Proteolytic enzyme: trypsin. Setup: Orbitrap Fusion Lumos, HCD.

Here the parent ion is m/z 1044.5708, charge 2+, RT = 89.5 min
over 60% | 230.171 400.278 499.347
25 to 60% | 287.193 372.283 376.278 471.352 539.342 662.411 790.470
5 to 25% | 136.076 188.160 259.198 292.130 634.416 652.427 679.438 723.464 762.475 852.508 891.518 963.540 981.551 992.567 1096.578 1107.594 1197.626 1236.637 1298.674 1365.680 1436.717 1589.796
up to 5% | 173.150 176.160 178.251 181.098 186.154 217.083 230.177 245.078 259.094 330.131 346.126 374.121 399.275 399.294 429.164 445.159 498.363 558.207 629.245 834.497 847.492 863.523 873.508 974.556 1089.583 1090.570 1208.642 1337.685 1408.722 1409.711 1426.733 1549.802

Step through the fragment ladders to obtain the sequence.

Charge 2+ and m/z 1044.5708 put the neutral mass of the precursor at 2087.127 Da.

With water plus a proton (19.018) as the starting point, the y ladder from the C-terminus reads:
y1 376.278: +357.260 = K(+229.16)
y2 539.342: +163.064 = Y
y3 652.427: +113.085 = L/I
y4 723.464: +71.037 = A
y5 852.508: +129.044 = E
y6 981.551: +129.043 = E
y7 1096.578: +115.027 = D
y8 1197.626: +101.048 = T
y9 1298.674: +101.048 = T
y10 1426.733: +128.059 = Q
y11 1589.796: +163.063 = Y
Gap from the last y ion to MH+: 498.34 = a gap that fits L/I + R, after taking off the terminal +229.16 (order open)

We read the b series from the N-terminus, starting from a proton (1.007):
b1 287.193: +286.186 = G with the terminal +229.16
b2 400.278: +113.085 = L/I
b3 499.347: +99.069 = V
b4 662.411: +163.064 = Y
b5 790.470: +128.059 = Q
b6 891.518: +101.048 = T
b7 992.567: +101.049 = T
b8 1107.594: +115.027 = D
b9 1236.637: +129.043 = E
b10 1365.680: +129.043 = E
b11 1436.717: +71.037 = A
b12 1549.802: +113.085 = L/I
MH+ minus water minus the last b ion: 520.32 = a gap that fits K(+229.16) + Y (order open)

Spectrum assigned to [+229.1629]-GLVYQTTDEEALYK[+229.1629] (calc. 2087.119 Da). The ladders do not distinguish L from I.

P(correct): 0.99
Peaks accounted for:
- imm(Y), 136.076
- internal TD, 217.083
- cleaved tag, 230.171
- internal DE, 245.078
- internal EE, 259.094
- a1, 259.198
- b1, 287.193
- internal YQ, 292.130
- internal EEA, 330.131
- internal TDE, 346.126
- a2, 372.283
- internal DEE, 374.121
- y1, 376.278
- b2, 400.278
- internal DEEA, 445.159
- a3, 471.352
- b3, 499.347
- y2, 539.342
- y3-H2O, 634.416
- y3, 652.427
- b4, 662.411
- y4, 723.464
- a5, 762.475
- b5, 790.470
- y5-H2O, 834.497
- y5, 852.508
- a6, 863.523
- b6-H2O, 873.508
- b6, 891.518
- y6-H2O, 963.540
- b7-H2O, 974.556
- y6, 981.551
- b7, 992.567
- b8-H2O, 1089.583
- b8-NH3, 1090.570
- y7, 1096.578
- b8, 1107.594
- y8, 1197.626
- a9, 1208.642
- b9, 1236.637
- y9, 1298.674
- a10, 1337.685
- b10, 1365.680
- y10-H2O, 1408.722
- y10-NH3, 1409.711
- y10, 1426.733
- b11, 1436.717
- b12, 1549.802
- y11, 1589.796